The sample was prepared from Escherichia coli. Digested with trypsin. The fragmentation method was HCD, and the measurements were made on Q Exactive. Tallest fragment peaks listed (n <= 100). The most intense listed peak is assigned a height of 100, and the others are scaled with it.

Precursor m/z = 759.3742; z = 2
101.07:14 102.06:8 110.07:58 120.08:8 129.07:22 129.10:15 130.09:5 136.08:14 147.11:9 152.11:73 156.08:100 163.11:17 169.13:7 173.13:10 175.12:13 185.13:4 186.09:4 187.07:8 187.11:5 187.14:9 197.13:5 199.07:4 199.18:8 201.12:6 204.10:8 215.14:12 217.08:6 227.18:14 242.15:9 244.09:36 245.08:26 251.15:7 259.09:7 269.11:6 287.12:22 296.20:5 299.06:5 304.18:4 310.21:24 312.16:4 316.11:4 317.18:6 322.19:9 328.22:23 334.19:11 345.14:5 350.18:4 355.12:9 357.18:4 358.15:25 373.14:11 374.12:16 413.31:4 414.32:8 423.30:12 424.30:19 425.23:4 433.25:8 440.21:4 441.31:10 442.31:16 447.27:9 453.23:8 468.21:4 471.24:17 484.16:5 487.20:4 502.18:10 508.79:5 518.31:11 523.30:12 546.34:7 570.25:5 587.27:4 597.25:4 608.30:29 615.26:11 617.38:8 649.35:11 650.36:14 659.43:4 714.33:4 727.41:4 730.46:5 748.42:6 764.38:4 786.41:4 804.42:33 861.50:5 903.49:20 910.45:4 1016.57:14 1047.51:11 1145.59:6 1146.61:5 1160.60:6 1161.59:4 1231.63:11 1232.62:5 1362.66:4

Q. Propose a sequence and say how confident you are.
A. GADEELVK(+68.03)HIAMH
Confidence: probable

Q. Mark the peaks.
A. y1 156.08, y2 287.12, y3 358.15, y4 471.24, y5 608.30, y6 804.42, y7 903.49, y8 1016.57, y8++ 508.79, b2 129.07, b3 244.09, b4 373.14, b5 502.18, b6 615.26, b7 714.33, b8 910.45, b9 1047.51, b10 1160.60, b11 1231.63, b12 1362.66, y2-H2O 269.11, y4-H2O 453.23, b4-H2O 355.12, b5-H2O 484.16, b6-H2O 597.25, a2 101.07, a4 345.14, a6 587.27, IA internal 185.13, AD internal 187.07, DE-CO internal 217.08, DE internal 245.08, HI internal 251.15, EE internal 259.09, VK(+68.03) internal 296.20, ADE internal 316.11, HIA internal 322.19, K(+68.03)H internal 334.19, DEE internal 374.12, VK(+68.03)H internal 433.25, K(+68.03)HI internal 447.27, DEEL internal 487.20, K(+68.03)HIA internal 518.31, LVK(+68.03)H internal 546.34, Imm-E 102.06, Imm-H 110.07

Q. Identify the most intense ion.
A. Assignment for m/z 156.08: y1, i.e. the last residue (H), charge 1+.

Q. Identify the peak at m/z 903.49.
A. At m/z 903.49 the ion is y7, which denotes the last 7 residues (VKHIAMH), charge 1+.

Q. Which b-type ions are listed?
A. b2, b3, b4, b5, b6, b7, b8, b9, b10, b11 and b12.